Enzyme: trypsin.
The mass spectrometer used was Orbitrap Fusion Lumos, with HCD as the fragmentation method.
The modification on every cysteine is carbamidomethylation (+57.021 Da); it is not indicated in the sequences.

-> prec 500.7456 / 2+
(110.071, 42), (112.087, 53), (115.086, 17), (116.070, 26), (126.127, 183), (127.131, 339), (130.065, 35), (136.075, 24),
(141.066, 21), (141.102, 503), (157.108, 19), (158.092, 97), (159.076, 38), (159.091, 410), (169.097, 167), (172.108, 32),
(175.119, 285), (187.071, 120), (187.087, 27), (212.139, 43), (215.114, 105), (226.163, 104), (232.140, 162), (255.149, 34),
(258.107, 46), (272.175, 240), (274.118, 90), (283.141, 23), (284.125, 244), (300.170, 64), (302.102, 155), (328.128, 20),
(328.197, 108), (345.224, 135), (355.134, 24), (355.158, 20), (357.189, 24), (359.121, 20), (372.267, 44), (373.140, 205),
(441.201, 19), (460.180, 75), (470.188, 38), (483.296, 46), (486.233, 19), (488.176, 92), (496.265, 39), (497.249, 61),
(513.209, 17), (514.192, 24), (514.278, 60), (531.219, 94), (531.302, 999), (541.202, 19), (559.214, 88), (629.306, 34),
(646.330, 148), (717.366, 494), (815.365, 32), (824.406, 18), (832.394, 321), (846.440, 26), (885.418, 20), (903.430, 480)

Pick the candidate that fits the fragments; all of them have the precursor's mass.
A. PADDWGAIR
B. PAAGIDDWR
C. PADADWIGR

Answer: C (PADADWIGR). Matching the b and y ions to the spectrum gives 6 for A, 4 for B and 12 for C.

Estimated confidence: 0.99
Fragment matches:
imm R-NH3 112.087
a2+ 141.102
y1-H2O+ 157.108
y1-NH3+ 158.092
internal AD-CO 159.076
imm W 159.091
b2+ 169.097
y1+ 175.119
internal AD 187.071
y2-NH3+ 215.114
y2+ 232.140
internal ADA 258.107
internal WI-CO 272.175
b3+ 284.125
internal WI 300.170
y3-NH3+ 328.197
y3+ 345.224
b4+ 355.158
internal WIG 357.189
b5+ 470.188
internal ADWI 486.233
internal DADW 488.176
y4-NH3+ 514.278
y4+ 531.302
y5-NH3+ 629.306
y5+ 646.330
y6+ 717.366
y7-NH3+ 815.365
y7+ 832.394
y8-H2O+ 885.418
y8+ 903.430